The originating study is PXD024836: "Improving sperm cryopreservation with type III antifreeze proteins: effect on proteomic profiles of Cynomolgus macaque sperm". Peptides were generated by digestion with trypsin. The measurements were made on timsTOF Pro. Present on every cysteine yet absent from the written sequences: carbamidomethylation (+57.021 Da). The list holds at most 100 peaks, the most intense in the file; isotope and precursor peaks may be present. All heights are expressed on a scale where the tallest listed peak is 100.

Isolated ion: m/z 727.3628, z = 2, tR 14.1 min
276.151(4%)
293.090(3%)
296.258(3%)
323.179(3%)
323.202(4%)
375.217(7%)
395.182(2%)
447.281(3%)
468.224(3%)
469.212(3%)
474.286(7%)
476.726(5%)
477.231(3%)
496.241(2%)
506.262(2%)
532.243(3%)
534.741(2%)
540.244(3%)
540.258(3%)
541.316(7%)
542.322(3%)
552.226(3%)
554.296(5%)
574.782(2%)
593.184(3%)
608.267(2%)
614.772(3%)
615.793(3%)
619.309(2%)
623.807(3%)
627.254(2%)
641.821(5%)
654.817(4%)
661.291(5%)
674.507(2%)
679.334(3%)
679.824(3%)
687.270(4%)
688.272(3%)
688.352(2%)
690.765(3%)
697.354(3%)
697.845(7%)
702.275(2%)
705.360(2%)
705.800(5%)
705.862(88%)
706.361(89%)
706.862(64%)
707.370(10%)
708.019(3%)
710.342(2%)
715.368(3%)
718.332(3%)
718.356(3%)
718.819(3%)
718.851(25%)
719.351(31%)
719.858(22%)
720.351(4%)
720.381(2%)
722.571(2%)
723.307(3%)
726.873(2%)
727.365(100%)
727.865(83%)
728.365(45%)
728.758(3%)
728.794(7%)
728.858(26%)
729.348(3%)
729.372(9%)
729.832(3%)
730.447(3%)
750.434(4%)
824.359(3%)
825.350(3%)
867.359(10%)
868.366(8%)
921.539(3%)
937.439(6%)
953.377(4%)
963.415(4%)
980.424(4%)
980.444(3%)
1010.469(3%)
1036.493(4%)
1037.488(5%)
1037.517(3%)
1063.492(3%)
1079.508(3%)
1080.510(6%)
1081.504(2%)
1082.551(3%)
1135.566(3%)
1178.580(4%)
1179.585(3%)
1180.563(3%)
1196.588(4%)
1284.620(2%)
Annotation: 276.151 is y2, 375.217 is y3, 474.286 is y4, 750.434 is y6, 921.539 is y7, 1196.588 is y9, 867.359 is b6, 980.444 is b7, 1079.508 is b8, 540.258 is b8++, 1178.580 is b9, 687.270 is b5-NH3, 963.415 is b7-NH3, 718.356 is p-H2O++, 718.851 is p-NH3++, 727.365 is p++, 688.272 is b5-NH3 isotope, 719.351 is p-NH3++ isotope, 719.858 is p-NH3++ 2nd isotope, 727.865 is p++ isotope, 728.365 is p++ 2nd isotope, 868.366 is b6 isotope, 1179.585 is b9 isotope
Assignment: KEDCK[+43.0058]YIVVEK
Reliability: 70%